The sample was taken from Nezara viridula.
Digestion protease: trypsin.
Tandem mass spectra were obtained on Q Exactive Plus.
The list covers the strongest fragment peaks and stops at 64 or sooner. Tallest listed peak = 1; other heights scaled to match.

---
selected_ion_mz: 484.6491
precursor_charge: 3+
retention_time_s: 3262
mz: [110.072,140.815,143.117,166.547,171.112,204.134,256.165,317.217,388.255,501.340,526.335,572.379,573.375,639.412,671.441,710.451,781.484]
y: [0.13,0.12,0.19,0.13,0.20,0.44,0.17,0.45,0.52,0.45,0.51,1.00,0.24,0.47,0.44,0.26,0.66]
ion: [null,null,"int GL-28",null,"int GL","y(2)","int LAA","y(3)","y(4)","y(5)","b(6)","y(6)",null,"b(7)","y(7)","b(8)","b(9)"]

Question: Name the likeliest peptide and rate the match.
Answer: KGGLIGLAAVAIALGK
Confidence: very high
Not ruled out: none